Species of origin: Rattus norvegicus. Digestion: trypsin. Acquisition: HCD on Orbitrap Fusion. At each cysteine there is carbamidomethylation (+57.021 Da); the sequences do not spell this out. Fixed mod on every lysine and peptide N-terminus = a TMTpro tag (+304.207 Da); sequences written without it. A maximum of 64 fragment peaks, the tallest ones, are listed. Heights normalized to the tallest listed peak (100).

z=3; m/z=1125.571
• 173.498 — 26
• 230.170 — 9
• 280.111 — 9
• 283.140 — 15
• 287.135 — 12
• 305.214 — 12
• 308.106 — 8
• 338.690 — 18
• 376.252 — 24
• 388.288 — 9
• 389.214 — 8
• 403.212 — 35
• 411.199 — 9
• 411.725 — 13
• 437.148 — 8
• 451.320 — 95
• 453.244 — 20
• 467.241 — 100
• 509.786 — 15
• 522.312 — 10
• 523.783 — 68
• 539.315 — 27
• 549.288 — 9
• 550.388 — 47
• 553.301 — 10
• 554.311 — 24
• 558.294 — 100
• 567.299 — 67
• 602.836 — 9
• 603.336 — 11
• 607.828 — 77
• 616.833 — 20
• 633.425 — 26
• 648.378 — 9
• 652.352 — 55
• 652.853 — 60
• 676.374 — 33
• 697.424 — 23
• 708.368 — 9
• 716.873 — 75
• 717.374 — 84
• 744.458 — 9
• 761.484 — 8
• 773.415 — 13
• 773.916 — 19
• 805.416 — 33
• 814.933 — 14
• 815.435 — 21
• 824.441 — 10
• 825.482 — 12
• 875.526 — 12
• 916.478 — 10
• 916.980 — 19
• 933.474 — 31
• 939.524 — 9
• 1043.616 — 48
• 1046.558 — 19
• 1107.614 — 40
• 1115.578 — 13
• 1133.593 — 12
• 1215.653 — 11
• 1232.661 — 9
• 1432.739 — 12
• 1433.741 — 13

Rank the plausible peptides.
1. AYHEQLSVAEITNACFEPANQM[Oxidation]VK 99%

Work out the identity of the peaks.
280.111 -> internal-CF-CO; 283.140 -> internal-PAN; 287.135 -> internal-TNA; 305.214 -> cleaved tag; 308.106 -> internal-CF; 338.690 -> b3 2+; 376.252 -> b1; 403.212 -> b4 2+; 411.199 -> internal-PANQ; 437.148 -> internal-CFE; 451.320 -> y1; 467.241 -> b5 2+; 522.312 -> y7-CH4SO 2+; 523.783 -> b6 2+; 539.315 -> b2; 550.388 -> y2; 554.311 -> y7 2+; 558.294 -> b7-H2O 2+; 567.299 -> b7 2+; 607.828 -> b8-H2O 2+; 616.833 -> b8 2+; 633.425 -> y3-CH4SO; 648.378 -> a3; 652.352 -> b9 2+; 652.853 -> b9 2+ isotope; 676.374 -> b3; 697.424 -> y3; 716.873 -> b10 2+; 717.374 -> b10 2+ isotope; 761.484 -> y4-CH4SO; 773.415 -> b11 2+; 773.916 -> b11 2+ isotope; 805.416 -> b4; 814.933 -> b12-H2O 2+; 815.435 -> b12-H2O 2+ isotope; 825.482 -> y4; 875.526 -> y5-CH4SO; 916.478 -> b14 2+; 916.980 -> b14 2+ isotope; 933.474 -> b5; 939.524 -> y5; 1043.616 -> y7-CH4SO; 1046.558 -> b6; 1107.614 -> y7; 1115.578 -> b7-H2O; 1133.593 -> b7; 1232.661 -> b8; 1432.739 -> b10; 1433.741 -> b10 isotope

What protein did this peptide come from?
Tubulin alpha-1A chain (Tuba1a, P68370), residues 281 to 304 (other genes whose proteins hold it: 8).